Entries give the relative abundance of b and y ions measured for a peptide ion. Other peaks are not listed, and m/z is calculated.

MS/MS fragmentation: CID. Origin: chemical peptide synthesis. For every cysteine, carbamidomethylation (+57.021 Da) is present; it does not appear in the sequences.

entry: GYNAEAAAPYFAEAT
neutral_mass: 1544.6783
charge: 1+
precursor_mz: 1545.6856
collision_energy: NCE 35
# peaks
535.215=1% b5, 538.251=2% y5, 606.252=1% b6, 677.289=3% b7, 701.314=1% y6, 748.326=15% b8, 798.367=100% y7, 845.379=2% b9
869.404=29% y8, 940.441=8% y9, 1008.442=7% b10, 1011.478=5% y10, 1140.521=2% y11, 1155.510=13% b11, 1211.558=8% y12, 1226.548=12% b12
1325.601=2% y13, 1355.590=9% b13, 1426.627=10% b14

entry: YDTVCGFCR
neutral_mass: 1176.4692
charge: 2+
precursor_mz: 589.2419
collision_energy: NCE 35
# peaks
175.119=2% y1, 270.123=1% y4^2, 279.098=14% b2, 335.150=11% y2, 350.139=3% y5^2, 380.145=16% b3, 399.673=1% y6^2, 450.197=12% y7^2
479.214=9% b4, 482.218=7% y3, 507.710=1% y8^2, 539.240=40% y4, 639.244=9% b5, 696.266=2% b6, 699.270=100% y5, 798.339=17% y6
843.334=4% b7, 899.386=37% y7, 1003.365=4% b8, 1014.413=4% y8

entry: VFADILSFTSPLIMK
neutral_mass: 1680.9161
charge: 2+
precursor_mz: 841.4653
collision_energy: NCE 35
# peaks
247.144=1% b2, 278.153=12% y2, 318.181=2% b3, 391.237=7% y3, 395.231=1% y7^2, 433.208=10% b4, 504.321=3% y4, 512.281=4% y9^2
546.292=24% b5, 601.374=59% y5, 625.365=3% y11^2, 659.376=43% b6, 688.406=82% y6, 718.397=6% y13^2, 746.408=17% b7, 789.454=91% y7
893.477=28% b8, 936.522=59% y8, 994.524=20% b9, 1023.554=100% y9, 1081.556=14% b10, 1136.638=62% y10, 1178.609=1% b11, 1249.722=7% y11
1291.693=7% b12, 1364.749=5% y12, 1404.777=15% b13, 1435.786=4% y13, 1535.818=5% b14

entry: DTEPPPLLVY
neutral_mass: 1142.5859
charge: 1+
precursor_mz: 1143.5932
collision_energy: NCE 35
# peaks
443.177=1% b4, 507.318=1% y4, 540.230=1% b5, 604.370=1% y5, 637.283=1% b6, 701.423=5% y6, 750.367=3% b7, 798.476=100% y7
863.451=18% b8, 927.519=4% y8, 962.519=28% b9, 1028.566=1% y9

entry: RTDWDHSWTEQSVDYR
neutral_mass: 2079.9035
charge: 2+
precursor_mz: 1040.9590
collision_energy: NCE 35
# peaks
338.182=44% y2, 373.183=19% b3, 453.209=1% y3, 499.233=1% y8^2, 552.278=1% y4, 559.262=3% b4, 592.273=1% y9^2, 639.310=2% y5
674.289=100% b5, 704.318=1% y11^2, 721.808=1% b11^2, 765.324=1% b12^2, 767.368=7% y6, 811.348=5% b6, 854.871=1% y13^2, 872.372=4% b14^2
896.411=1% y7, 898.380=2% b7, 912.385=1% y14^2, 953.903=4% b15^2, 962.908=2% y15^2, 997.458=5% y8, 1084.459=2% b8, 1183.538=3% y9
1185.507=1% b9, 1270.570=5% y10, 1314.550=10% b10, 1407.629=87% y11, 1442.608=1% b11, 1522.656=2% y12, 1529.640=1% b12, 1628.709=1% b13
1708.735=18% y13, 1743.736=62% b14, 1823.762=1% y14, 1906.799=2% b15, 1924.810=1% y15

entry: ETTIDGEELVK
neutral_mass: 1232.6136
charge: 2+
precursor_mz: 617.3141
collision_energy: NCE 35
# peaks
231.098=2% b2, 246.181=5% y2, 309.179=1% y5^2, 332.145=2% b3, 359.265=5% y3, 395.203=1% y7^2, 445.229=4% b4, 451.745=2% y8^2
488.308=12% y4, 502.269=19% y9^2, 560.256=4% b5, 674.372=45% y6, 746.320=1% b7, 789.399=100% y7, 875.363=1% b8, 902.483=12% y8
988.447=1% b9, 1003.531=12% y9, 1087.515=6% b10, 1104.578=1% y10

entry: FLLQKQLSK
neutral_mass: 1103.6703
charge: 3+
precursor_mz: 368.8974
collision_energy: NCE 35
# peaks
147.113=1% y1, 174.118=1% y3^2, 234.145=5% y2, 238.147=1% y4^2, 261.160=18% b2, 302.195=2% y5^2, 315.702=1% b5^2, 347.229=3% y3
374.244=1% b3, 379.732=1% b6^2, 422.766=100% y7^2, 436.274=1% b7^2, 475.287=2% y4, 479.308=19% y8^2, 479.790=9% b8^2, 502.302=1% b4
603.382=3% y5, 630.397=1% b5, 731.441=1% y6, 758.456=1% b6

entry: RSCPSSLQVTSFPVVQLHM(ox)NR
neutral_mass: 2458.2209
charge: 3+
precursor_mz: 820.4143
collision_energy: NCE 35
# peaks
244.140=1% b2, 251.116=1% b4^2, 287.132=2% y4^2, 289.162=3% y2, 343.674=3% y5^2, 394.690=6% b7^2, 404.171=6% b3, 407.703=2% y6^2
436.197=9% y3, 457.237=10% y7^2, 458.719=9% b8^2, 501.224=1% b4, 506.771=5% y8^2, 508.253=32% b9^2, 555.298=49% y9^2, 558.777=9% b10^2
573.256=29% y4, 588.256=5% b5, 602.293=6% b11^2, 628.832=19% y10^2, 672.348=6% y11^2, 675.288=12% b6, 686.340=27% y5, 722.872=5% y12^2
724.354=9% b13^2, 772.406=9% y13^2, 788.372=39% b7, 814.399=5% y6, 823.422=3% b15^2, 836.435=4% y14^2, 887.451=8% b16^2, 913.467=23% y7
916.431=36% b8, 936.493=4% y16^2, 943.993=12% b17^2, 1012.523=25% b18^2, 1012.536=25% y8, 1015.499=21% b9, 1028.536=5% y18^2, 1086.040=8% b19^2
1108.551=7% y19^2, 1109.588=100% y9, 1116.547=8% b10, 1143.062=10% b20^2, 1152.067=2% y20^2, 1203.579=14% b11, 1256.657=8% y10, 1343.689=5% y11
1350.647=39% b12, 1444.737=7% y12, 1543.805=2% y13, 1546.768=2% b14, 1645.837=3% b15, 1886.979=1% b17

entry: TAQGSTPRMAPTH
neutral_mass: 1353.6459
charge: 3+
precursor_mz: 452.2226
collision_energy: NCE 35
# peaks
129.066=1% y2^2, 156.077=2% y1, 173.092=19% b2, 177.592=1% y3^2, 213.111=1% y4^2, 257.124=1% y2, 301.151=4% b3, 354.177=2% y3
358.172=1% b4, 405.208=6% y7^2, 425.214=2% y4, 445.204=2% b5, 455.732=1% y8^2, 465.727=1% b9^2, 499.248=4% y9^2, 501.245=1% b10^2
527.759=56% y10^2, 546.252=1% b6, 549.772=1% b11^2, 591.788=100% y11^2, 600.296=2% b12^2, 627.306=7% y12^2, 643.305=1% b7, 809.409=1% y7
910.456=1% y8, 930.446=1% b9, 1001.483=1% b10, 1098.536=1% b11

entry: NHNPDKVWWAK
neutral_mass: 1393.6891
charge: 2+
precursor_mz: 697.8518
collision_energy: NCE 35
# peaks
218.150=1% y2, 252.109=13% b2, 345.192=1% y5^2, 366.152=6% b3, 403.201=1% b7^2, 404.229=4% y3, 409.240=1% y6^2, 463.205=1% b4
466.753=1% y7^2, 496.241=2% b8^2, 515.279=1% y8^2, 572.301=6% y9^2, 578.232=4% b5, 589.281=2% b9^2, 590.309=7% y4, 624.799=5% b10^2
640.830=8% y10^2, 689.377=100% y5, 706.327=1% b6, 805.395=1% b7, 817.472=7% y6, 932.499=2% y7, 991.474=4% b8, 1029.552=37% y8
1143.595=17% y9, 1177.554=5% b9, 1248.591=4% b10, 1280.653=1% y10

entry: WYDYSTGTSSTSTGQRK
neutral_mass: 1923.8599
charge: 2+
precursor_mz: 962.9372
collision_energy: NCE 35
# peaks
303.214=2% y2, 350.150=4% b2, 431.272=4% y3, 465.177=15% b3, 476.246=1% y9^2, 488.294=8% y4, 526.770=1% y10^2, 555.281=2% y11^2
589.342=9% y5, 605.805=4% y12^2, 628.240=4% b4, 649.321=10% y13^2, 676.374=18% y6, 715.272=3% b5, 730.852=100% y14^2, 777.421=14% y7
788.366=47% y15^2, 816.320=4% b6, 864.453=20% y8, 869.898=16% y16^2, 873.341=4% b7, 889.884=6% b16^2, 951.485=31% y9, 974.389=1% b8
1052.533=17% y10, 1061.421=1% b9, 1109.555=44% y11, 1148.453=1% b10, 1210.602=34% y12, 1249.501=1% b11, 1297.634=47% y13, 1336.533=1% b12
1437.580=1% b13, 1460.698=10% y14, 1494.602=1% b14, 1575.724=14% y15, 1622.661=1% b15, 1738.788=1% y16, 1778.762=1% b16

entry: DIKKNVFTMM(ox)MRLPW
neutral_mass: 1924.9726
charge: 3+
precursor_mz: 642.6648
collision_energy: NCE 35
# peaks
205.097=5% y1, 229.118=2% b2, 243.158=1% b4^2, 286.171=1% y4^2, 300.179=1% b5^2, 302.150=27% y2, 349.713=1% b6^2, 351.691=1% y5^2
357.213=1% b3, 415.234=7% y3, 423.248=3% b7^2, 425.209=4% y6^2, 473.771=2% b8^2, 485.308=3% b4, 490.729=7% y7^2, 539.292=6% b9^2
541.253=9% y8^2, 571.335=12% y4, 612.809=6% b10^2, 614.787=5% y9^2, 664.322=1% y10^2, 678.330=4% b11^2, 698.420=9% b6, 702.376=25% y5
721.343=2% y11^2, 756.380=26% b12^2, 785.391=14% y12^2, 812.922=100% b13^2, 845.488=7% b7, 849.411=50% y6, 849.438=50% y13^2, 861.449=8% b14^2
946.536=4% b8, 980.451=12% y7, 1077.576=2% b9, 1081.499=14% y8, 1224.612=1% b10, 1228.568=1% y9, 1327.636=1% y10, 1355.652=1% b11
1441.679=1% y11

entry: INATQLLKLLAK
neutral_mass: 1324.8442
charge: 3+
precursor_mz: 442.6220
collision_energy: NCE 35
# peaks
147.113=1% y1, 166.121=1% y3^2, 218.150=1% y2, 222.663=1% y4^2, 228.134=6% b2, 286.710=1% y5^2, 299.171=1% b3, 331.234=1% y3
343.252=1% y6^2, 399.794=1% y7^2, 400.219=1% b4, 444.318=1% y4, 463.823=3% y8^2, 498.316=1% b9^2, 514.347=12% y9^2, 528.278=1% b5
549.866=100% y10^2, 554.858=1% b10^2, 572.413=1% y5, 590.377=4% b11^2, 606.887=41% y11^2, 641.362=1% b6, 685.497=1% y6, 754.446=1% b7
798.581=1% y7, 882.541=1% b8, 926.640=1% y8, 995.625=1% b9, 1027.687=1% y9

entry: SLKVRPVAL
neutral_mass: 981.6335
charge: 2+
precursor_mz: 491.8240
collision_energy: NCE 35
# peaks
201.123=6% b2, 203.139=4% y2, 278.184=1% y5^2, 302.207=1% y3, 327.719=1% y6^2, 329.218=4% b3, 341.224=1% b6^2, 390.758=13% b7^2
391.766=100% y7^2, 399.260=9% y4, 426.277=38% b8^2, 428.287=17% b4, 448.308=7% y8^2, 555.361=33% y5, 584.388=12% b5, 654.430=67% y6
681.441=1% b6, 780.509=6% b7, 782.525=34% y7, 851.546=7% b8, 895.609=1% y8